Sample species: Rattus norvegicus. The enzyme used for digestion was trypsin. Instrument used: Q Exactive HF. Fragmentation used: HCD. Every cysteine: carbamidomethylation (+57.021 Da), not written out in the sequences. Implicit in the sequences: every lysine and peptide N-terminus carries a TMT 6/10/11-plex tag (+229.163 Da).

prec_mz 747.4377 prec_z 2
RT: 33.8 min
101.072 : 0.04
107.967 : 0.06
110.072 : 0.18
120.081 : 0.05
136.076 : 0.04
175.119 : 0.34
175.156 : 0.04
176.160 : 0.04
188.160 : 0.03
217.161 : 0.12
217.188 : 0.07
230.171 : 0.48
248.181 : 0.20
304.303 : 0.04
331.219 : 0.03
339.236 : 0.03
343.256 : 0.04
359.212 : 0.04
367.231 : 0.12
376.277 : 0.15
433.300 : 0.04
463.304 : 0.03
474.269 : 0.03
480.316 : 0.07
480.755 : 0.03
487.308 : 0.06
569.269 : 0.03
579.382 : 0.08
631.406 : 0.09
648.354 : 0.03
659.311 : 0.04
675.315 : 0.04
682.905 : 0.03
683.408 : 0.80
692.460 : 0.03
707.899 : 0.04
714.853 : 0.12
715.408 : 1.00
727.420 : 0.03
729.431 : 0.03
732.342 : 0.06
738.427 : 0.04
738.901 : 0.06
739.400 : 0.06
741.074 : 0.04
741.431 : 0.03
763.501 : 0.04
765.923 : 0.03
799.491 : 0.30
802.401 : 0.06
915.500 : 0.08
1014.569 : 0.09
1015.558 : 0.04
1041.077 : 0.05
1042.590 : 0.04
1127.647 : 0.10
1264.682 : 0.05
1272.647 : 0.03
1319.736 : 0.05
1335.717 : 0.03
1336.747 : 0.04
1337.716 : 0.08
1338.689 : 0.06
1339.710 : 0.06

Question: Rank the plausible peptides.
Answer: HLVIAQELADR - 99%

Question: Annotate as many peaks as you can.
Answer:
- y1, 175.119
- y4, 474.269
- y7, 802.401
- y8, 915.500
- y9, 1014.569
- y10, 1127.647
- b1, 367.231
- b2, 480.316
- b3, 579.382
- b4, 692.460
- b5, 763.501
- b10, 1319.736
- a1, 339.236
- prec-H2O++, 738.427
- imm(Q), 101.072
- imm(H), 110.072
- whole tag, 230.171

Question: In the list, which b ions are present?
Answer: b1, b2, b3, b4, b5 and b10.